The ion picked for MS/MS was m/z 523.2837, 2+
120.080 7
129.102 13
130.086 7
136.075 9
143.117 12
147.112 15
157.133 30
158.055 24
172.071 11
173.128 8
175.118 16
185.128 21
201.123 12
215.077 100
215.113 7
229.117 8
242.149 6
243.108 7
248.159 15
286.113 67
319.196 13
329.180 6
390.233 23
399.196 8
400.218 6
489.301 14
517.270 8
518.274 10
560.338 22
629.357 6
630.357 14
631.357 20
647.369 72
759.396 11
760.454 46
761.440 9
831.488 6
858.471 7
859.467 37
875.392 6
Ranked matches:
#1 [+43.0058]-GGGALSAVAATK, 0.99
PTMs: carbamylation on the N-terminus
Organism: Homo sapiens
Stretches of unproven order: G1-G2
Marked peaks:
- y1, 147.11
- y2, 248.16
- y3, 319.20
- y4, 390.23
- y5, 489.30
- y6, 560.34
- y7, 647.37
- y8, 760.45
- y9, 831.49
- b2, 158.06
- b3, 215.08
- b4, 286.11
- b5, 399.20
- y1-H2O, 129.10
- y1-NH3, 130.09
- y7-H2O, 629.36
- internal AL-CO, 157.13
- internal LS-CO, 173.13
- internal AL, 185.13
- internal LS, 201.12
- internal GAL, 242.15
- internal GALS, 329.18

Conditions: The sample derives from Homo sapiens. Conditions of this sample: run type: fraction series; strain: HEK293; material: cells; dose: 1 mg peptide; fraction: 04. Proteolysis was carried out with trypsin. Precursor fragmentation: HCD.